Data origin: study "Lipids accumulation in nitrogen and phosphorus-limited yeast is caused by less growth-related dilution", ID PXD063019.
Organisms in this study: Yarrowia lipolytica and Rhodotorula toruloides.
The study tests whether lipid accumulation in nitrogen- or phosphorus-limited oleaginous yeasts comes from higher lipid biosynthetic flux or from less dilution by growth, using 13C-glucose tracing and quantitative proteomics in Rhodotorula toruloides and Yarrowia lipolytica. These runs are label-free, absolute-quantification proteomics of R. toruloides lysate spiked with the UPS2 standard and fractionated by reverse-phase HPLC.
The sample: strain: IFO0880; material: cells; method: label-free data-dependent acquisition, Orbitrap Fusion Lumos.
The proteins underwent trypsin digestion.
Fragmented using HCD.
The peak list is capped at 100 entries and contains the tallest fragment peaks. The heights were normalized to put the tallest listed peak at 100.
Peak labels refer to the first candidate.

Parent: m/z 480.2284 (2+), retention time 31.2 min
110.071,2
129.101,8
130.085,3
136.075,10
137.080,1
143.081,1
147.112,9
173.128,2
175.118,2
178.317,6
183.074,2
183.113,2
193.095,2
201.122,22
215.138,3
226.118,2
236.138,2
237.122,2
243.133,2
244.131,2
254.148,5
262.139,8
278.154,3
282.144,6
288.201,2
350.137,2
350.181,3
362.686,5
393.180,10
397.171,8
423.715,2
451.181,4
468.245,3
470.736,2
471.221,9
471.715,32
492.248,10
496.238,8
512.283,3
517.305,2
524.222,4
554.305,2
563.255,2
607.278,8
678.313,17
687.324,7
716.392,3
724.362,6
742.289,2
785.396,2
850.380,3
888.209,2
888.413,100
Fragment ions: 147.112 [y1] | 262.139 [y2] | 393.180 [y3] | 492.248 [y4] | 607.278 [y5] | 678.313 [y6] | 888.413 [y8] | 183.074 [b2] | 282.144 [b3] | 129.101 [y1-18] | 130.085 [y1-17] | 244.131 [y2-18] | 451.181 [b5-17] | 254.148 [a3] | 471.221 [precursor-18^2] | 471.715 [precursor-17^2] | 397.171 [internal-Q(-17.03)VAD]
Sequence: AQ(-17.03)VADVMDK 0.70
Precursor neutral mass: 958.442 Da